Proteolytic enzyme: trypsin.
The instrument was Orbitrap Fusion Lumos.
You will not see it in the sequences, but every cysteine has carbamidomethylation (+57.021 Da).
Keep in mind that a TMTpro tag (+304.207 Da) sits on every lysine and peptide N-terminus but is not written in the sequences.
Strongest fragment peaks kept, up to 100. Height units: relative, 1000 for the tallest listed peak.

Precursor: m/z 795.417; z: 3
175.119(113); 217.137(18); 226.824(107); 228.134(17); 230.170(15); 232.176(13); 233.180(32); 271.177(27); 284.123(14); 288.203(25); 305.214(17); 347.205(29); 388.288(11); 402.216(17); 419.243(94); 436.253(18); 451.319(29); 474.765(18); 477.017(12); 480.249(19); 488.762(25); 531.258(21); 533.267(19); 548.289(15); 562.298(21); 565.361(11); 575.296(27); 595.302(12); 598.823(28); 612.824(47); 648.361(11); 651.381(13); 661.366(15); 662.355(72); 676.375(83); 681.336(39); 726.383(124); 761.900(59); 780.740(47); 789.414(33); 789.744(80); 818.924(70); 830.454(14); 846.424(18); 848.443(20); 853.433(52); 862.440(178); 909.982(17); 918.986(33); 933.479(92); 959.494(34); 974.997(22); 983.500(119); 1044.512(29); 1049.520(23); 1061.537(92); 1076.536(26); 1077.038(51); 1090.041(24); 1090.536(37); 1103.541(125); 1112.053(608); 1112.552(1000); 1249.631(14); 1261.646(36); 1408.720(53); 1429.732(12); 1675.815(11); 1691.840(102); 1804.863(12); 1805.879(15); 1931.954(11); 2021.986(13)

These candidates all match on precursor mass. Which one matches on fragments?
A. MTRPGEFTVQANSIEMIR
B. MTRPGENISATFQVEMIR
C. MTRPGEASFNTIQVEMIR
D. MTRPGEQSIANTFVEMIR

A fits best.

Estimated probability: 0.99
Explained peaks: 175.119 y1 | 228.134 int(VQ) | 271.177 y2-NH3 | 284.123 int(PGE) | 288.203 y2 | 305.214 whole tag | 347.205 b3(2+) | 402.216 y3-NH3 | 419.243 y3 | 436.253 b1 | 480.249 b6-NH3(2+) | 488.762 b6(2+) | 531.258 y4-NH3 | 548.289 y4 | 562.298 b7(2+) | 612.824 b8(2+) | 661.366 y5 | 662.355 b9(2+) | 676.375 b3-NH3 | 726.383 b10(2+) | 761.900 b11(2+) | 789.414 p-H2O(3+) | 789.744 p-NH3(3+) | 818.924 b12(2+) | 830.454 b5-NH3 | 846.424 y15(2+) | 853.433 b13-H2O(2+) | 862.440 y7 | 909.982 b14-H2O(2+) | 918.986 b14(2+) | 933.479 y8 | 959.494 b6-NH3 | 974.997 y17(2+) | 983.500 b15(2+) | 1044.512 y9-NH3 | 1061.537 y9 | 1261.646 y11 | 1408.720 y12 | 1691.840 y15 | 1931.954 y17-NH3